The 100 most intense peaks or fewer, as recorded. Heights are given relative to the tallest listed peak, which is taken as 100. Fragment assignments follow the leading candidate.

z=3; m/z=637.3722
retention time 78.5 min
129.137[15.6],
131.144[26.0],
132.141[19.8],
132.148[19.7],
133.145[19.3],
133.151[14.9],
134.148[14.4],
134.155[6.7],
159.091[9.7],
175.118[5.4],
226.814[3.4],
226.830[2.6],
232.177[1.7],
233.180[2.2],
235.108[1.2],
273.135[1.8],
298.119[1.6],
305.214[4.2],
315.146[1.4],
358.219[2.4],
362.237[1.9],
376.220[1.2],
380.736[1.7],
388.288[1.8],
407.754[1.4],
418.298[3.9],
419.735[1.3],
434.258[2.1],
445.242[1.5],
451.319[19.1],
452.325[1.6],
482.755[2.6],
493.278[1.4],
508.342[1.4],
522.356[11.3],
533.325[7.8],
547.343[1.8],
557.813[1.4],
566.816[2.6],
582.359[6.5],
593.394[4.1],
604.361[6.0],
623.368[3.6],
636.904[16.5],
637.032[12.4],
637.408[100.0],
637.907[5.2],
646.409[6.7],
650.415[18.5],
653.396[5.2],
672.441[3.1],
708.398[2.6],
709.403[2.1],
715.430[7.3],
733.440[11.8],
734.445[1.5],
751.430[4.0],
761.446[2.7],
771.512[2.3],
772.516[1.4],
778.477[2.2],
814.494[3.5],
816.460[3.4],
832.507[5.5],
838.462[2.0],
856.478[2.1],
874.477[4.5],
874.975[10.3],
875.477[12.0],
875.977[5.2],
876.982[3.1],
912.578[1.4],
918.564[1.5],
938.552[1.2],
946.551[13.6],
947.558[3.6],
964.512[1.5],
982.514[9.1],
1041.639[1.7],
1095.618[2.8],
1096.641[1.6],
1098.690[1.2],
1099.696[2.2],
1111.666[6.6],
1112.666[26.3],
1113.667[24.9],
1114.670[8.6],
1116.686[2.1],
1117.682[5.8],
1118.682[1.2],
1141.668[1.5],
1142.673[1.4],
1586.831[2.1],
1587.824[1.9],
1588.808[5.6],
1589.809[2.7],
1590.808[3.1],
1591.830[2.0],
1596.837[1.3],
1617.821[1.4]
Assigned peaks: [(129.14, "tag reporter"), (131.14, "tag reporter"), (132.14, "tag reporter"), (132.15, "tag reporter"), (133.15, "tag reporter"), (133.15, "tag reporter"), (134.15, "tag reporter"), (134.16, "tag reporter"), (159.09, "Imm-W"), (305.21, "cleaved tag"), (418.30, "b(1)"), (451.32, "y(1)"), (452.33, "y(1) isotope"), (522.36, "y(2)"), (533.33, "b(2)"), (593.39, "y(3)"), (646.41, "b(3)"), (650.42, "y(4)"), (715.43, "b(4)-H2O"), (733.44, "b(4)"), (734.45, "b(4) isotope"), (761.45, "y(5)-NH3"), (778.48, "y(5)"), (814.49, "b(5)-H2O"), (832.51, "b(5)"), (946.55, "b(6)"), (947.56, "b(6) isotope")]
ID: (+304.21)-LDISVNWQGAAK(+304.21)
Match confidence: high, 99%
Modified residues: a TMTpro tag on the N-terminus and a TMTpro tag on K12 | Molecular formula: C74[13C]14H142N18[15N]4O24 | Explained intensity: 42% | Backbone bonds with an ion: 11 of 11 | Residues the ladder does not order: none
Likely also present: (+304.21)-EIGFSSGIYAMK(+304.21), charge 3, m/z 637.69; its peaks: b(2) 547.34, y(2) 582.36, b(3) 604.36, y(3) 653.40, b(4) 751.43, y(4) 816.46, b(5) 838.46, b(7) 982.51

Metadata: Proteins were subjected to digestion with trypsin. Spectrometer: Orbitrap Fusion Lumos.